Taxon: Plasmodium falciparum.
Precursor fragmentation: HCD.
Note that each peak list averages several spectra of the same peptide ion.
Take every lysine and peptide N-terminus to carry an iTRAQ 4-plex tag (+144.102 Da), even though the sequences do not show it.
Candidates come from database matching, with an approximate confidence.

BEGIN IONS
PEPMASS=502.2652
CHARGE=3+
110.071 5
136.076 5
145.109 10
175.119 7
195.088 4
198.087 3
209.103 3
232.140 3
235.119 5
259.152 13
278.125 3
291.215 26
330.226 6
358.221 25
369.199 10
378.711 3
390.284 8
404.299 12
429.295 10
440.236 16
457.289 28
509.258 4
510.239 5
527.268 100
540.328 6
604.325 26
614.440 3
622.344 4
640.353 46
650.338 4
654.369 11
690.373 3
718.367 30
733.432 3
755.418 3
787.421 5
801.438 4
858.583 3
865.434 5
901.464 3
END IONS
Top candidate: NVVM(+15.99)NFLSAHGR [99%]
Modifications: oxidation on M4 | Explained intensity: 83% | Residues whose order the peaks leave open: none
Ions assigned:
527.27	y(5)
640.35	y(6)
718.37	b(5)
457.29	b(3)
604.33	b(4)
358.22	b(2)
440.24	y(4)
259.15	b(1)
654.37	b(5)-CH4SO
369.20	y(3)
429.30	a(3)
145.11	intact tag
175.12	y(1)
540.33	b(4)-CH4SO
330.23	a(2)
110.07	imm(H)
510.24	y(5)-NH3
787.42	y(7)
865.43	b(6)
622.34	y(6)-H2O
195.09	internal-HG
801.44	b(6)-CH4SO
509.26	y(5)-H2O
232.14	y(2)
209.10	internal-AH
690.37	a(5)
901.46	y(8)